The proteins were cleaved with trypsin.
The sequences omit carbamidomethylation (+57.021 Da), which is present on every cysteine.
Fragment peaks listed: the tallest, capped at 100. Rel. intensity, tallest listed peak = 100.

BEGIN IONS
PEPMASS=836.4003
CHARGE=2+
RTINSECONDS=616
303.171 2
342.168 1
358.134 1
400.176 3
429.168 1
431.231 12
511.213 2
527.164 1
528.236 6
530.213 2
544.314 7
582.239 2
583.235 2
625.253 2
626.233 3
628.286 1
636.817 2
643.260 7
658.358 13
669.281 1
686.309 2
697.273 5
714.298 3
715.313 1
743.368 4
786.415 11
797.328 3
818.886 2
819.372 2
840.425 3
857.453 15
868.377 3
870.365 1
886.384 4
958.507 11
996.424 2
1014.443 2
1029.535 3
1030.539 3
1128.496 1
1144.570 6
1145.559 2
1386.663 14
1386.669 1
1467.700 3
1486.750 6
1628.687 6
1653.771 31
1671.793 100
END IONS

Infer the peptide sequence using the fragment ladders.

A precursor at m/z 836.4003 with charge 2+ means a neutral mass of 1670.786 Da.

Series: y; read from: C-terminus; start: water plus a proton (19.018):
y2 303.171: +284.153 = a gap that fits Q + R (order open)
y3 431.231: +128.060 = Q
y4 544.314: +113.083 = L/I
y5 658.358: +114.044 = N
y6 786.415: +128.057 = Q
y7 857.453: +71.038 = A
y8 958.507: +101.054 = T
y9 1029.535: +71.028 = A
y10 1144.570: +115.035 = D
y12 1386.669: +242.099 = a gap that fits N + Q (order open)
Gap between the last y ion and the whole peptide (MH+): 285.12 = a gap that fits E + R (order open)

Start at 1.007 (a proton) and follow the b series from the N-terminus:
b(n) 400.176: +399.169 = an open gap
b(n) 528.236: +128.060 = Q
b(n) 643.260: +115.024 = D
b(n) 714.298: +71.038 = A
b(n) 886.384: +172.086 = a gap that fits A + T (order open)
b(n) 1014.443: +128.059 = Q
b(n) 1128.496: +114.053 = N

The complement of y 1386.669 lies 114.04 from b 400.176: N

So far the sequence reads <gap 285.12>NQDATAQNLQ<gap 284.153>, with masses in place of the unread parts. L = Leu or Ile.

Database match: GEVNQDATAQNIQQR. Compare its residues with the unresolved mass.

285.12: GEV, 285.132 by calculation
284.153: QR, 284.160 by calculation
Total: 1670.797 Da calculated, 1670.786 Da from the precursor.

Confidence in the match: 0.99
Assignments: y2 at 303.17, int NQD at 358.13, b4 at 400.18, int NQDA at 429.17, y3 at 431.23, b5-NH3 at 511.21, b5 at 528.24, y4 at 544.31, b6-H2O at 625.25, b6-NH3 at 626.23, y11++ at 636.82, b6 at 643.26, y5 at 658.36, a7 at 686.31, b7-NH3 at 697.27, b7 at 714.30, y13++ at 743.37, y6 at 786.42, b8-H2O at 797.33, y7-NH3 at 840.43, y7 at 857.45, b9-H2O at 868.38, b9 at 886.38, y8 at 958.51, b10-H2O at 996.42, b10 at 1014.44, y9 at 1029.54, y9 isotope at 1030.54, b11 at 1128.50, y10 at 1144.57, y12 at 1386.67, y13-H2O at 1467.70, precursor at 1671.79